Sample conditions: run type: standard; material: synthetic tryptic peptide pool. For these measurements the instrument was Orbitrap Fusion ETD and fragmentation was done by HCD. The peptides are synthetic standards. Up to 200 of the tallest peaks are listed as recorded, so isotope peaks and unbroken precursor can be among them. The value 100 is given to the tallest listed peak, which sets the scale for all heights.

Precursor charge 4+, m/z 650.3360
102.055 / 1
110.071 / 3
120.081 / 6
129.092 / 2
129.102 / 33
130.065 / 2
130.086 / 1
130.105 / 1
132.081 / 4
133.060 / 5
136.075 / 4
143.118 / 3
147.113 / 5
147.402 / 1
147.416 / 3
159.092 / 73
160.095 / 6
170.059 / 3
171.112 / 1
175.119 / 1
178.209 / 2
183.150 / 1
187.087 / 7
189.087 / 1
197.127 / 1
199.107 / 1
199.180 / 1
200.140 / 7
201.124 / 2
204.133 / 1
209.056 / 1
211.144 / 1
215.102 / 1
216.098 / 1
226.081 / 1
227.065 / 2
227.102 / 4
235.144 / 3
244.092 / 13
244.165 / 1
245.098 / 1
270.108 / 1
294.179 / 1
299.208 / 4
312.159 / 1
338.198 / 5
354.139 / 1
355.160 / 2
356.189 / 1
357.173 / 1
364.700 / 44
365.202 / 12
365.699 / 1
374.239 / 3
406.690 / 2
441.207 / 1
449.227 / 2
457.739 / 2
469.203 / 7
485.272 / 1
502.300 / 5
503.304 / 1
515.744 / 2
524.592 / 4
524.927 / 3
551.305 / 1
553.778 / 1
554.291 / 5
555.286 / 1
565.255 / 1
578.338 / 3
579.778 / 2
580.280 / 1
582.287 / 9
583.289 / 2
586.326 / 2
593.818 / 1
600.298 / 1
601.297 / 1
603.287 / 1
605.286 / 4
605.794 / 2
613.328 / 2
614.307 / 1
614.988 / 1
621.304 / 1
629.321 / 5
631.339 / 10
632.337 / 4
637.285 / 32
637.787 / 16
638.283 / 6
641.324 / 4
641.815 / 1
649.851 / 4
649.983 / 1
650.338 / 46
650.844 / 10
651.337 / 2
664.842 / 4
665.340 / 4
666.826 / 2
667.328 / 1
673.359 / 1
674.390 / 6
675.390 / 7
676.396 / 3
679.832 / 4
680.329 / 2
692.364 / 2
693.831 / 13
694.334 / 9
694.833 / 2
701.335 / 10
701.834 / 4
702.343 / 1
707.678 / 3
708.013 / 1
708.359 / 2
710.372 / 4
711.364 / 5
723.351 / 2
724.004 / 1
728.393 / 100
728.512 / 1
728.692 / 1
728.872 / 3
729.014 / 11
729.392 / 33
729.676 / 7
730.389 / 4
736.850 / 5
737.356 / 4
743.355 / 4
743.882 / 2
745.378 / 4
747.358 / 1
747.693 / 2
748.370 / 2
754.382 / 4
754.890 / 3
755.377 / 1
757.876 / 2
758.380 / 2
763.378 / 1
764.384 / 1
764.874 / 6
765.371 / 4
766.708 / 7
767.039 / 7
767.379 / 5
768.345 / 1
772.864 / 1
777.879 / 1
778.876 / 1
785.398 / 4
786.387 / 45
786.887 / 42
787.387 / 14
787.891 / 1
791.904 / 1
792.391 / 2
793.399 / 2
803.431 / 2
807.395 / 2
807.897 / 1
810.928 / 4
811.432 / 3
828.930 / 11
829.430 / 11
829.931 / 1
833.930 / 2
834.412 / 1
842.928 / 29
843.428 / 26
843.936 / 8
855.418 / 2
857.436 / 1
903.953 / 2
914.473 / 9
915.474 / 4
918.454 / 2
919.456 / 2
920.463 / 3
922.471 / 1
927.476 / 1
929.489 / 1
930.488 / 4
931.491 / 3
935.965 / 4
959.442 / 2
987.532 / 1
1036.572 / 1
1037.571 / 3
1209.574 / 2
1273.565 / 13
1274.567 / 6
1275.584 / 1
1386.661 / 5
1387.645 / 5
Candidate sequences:
  VAKPPVM(ox)SFHFAQDLWPEQNIK	confident, 99%
Modified residues: oxidation on M7
Calculated mass: 2597.3101 Da
Intensity explained: 57%
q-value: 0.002
Precursor neutral mass: 2597.315 Da
Order not fixed by the main ion series: V1-A2, P4-F11, N20-I21
Explained peaks: 147.113 (y1) | 374.239 (y3) | 502.300 (y4) | 631.339 (y5) | 728.393 (y6) | 364.700 (y6²⁺) | 914.473 (y7) | 457.739 (y7²⁺) | 171.112 (b2) | 299.208 (b3) | 629.321 (b11²⁺) | 664.842 (b12²⁺) | 728.872 (b13²⁺) | 786.387 (b14²⁺) | 524.592 (b14³⁺) | 842.928 (b15²⁺) | 935.965 (b16²⁺) | 129.102 (y1-H2O) | 130.086 (y1-NH3) | 485.272 (y4-NH3) | 613.328 (y5-H2O) | 614.307 (y5-NH3) | 711.364 (y6-NH3) | 356.189 (y6-NH3²⁺) | 449.227 (y7-NH3²⁺) | 777.879 (b14-NH3²⁺) | 833.930 (b15-H2O²⁺) | 834.412 (b15-NH3²⁺) | 143.118 (a2) | 650.338 (precursor⁴⁺) | 197.127 (int(PV)) | 199.107 (int(PE-CO)) | 200.140 (int(AK)) | 216.098 (int(QD-CO)) | 227.102 (int(PE)) | 244.092 (int(QD)) | 294.179 (int(PPV)) | 355.160 (int(PEQ)) | 357.173 (int(QDL)) | 469.203 (int(PEQN)) | 582.287 (int(PEQNI)) | 102.055 (immonium E) | 110.071 (immonium H) | 120.081 (immonium F) | 159.092 (immonium W) | 130.105 (y1-H2O 13C) | 160.095 (immonium W 13C) | 245.098 (int(QD) 13C) | 365.202 (y6²⁺ 13C) | 365.699 (y6²⁺ 13C2) | 503.304 (y4 13C) | 524.927 (b14³⁺ 13C) | 583.289 (int(PEQNI) 13C) | 632.337 (y5 13C) | 665.340 (b12²⁺ 13C) | 786.887 (b14²⁺ 13C) | 787.387 (b14²⁺ 13C2) | 787.891 (b14²⁺ 13C3) | 843.428 (b15²⁺ 13C) | 843.936 (b15²⁺ 13C2) | 915.474 (y7 13C)